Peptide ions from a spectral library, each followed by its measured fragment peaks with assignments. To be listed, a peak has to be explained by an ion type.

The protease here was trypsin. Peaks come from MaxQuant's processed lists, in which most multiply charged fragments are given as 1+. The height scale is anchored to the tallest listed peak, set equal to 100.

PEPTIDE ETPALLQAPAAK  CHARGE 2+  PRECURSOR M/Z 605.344
BEGIN PEAKS
1. 101.071	25 (Imm-Q)
2. 102.055	18 (a1)
3. 129.102	100 (y1-H2O)
4. 130.086	38 (y1-NH3)
5. 147.113	63 (y1)
6. 201.123	40 (y2-NH3)
7. 240.133	20 (int(APA))
8. 282.181	31 (int(PAL))
9. 310.138	16 (b3-H2O)
10. 381.177	19 (b4-H2O)
11. 386.242	39 (y4)
12. 457.277	22 (y5)
13. 585.337	29 (y6)
14. 698.416	46 (y7)
15. 811.502	38 (y8)
16. 882.546	21 (y9)
17. 979.594	67 (y10)
END PEAKS
Match probability: 99%